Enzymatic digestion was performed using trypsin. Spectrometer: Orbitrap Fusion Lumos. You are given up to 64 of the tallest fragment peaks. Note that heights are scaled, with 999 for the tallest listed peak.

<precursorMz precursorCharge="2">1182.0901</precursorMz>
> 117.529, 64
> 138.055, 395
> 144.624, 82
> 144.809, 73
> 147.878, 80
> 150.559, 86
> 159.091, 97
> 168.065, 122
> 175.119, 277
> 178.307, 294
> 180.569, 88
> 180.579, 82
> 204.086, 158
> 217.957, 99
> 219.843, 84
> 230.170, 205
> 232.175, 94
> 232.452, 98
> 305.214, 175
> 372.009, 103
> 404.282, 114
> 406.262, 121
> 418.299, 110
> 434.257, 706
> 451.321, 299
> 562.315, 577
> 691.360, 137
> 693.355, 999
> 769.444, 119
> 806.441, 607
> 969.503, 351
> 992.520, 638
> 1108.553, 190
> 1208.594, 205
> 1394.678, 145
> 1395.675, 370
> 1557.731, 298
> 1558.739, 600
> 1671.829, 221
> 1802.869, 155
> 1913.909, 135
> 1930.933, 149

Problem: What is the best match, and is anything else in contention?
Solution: [+304.2071]-EQMIYWTDVTTQGSMIR
Conf.: 99%
Alternative assignments: none close

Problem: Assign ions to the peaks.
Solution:
175.119: y1
691.360: y6
992.520: y9
1208.594: y11
1394.678: y12
1557.731: y13
434.257: b1
562.315: b2
693.355: b3
806.441: b4
969.503: b5
406.262: a1
159.091: imm(W)
305.214: intact tag

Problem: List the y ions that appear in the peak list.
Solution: y1, y6, y9, y11, y12 and y13.

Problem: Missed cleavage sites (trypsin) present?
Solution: Zero missed sites.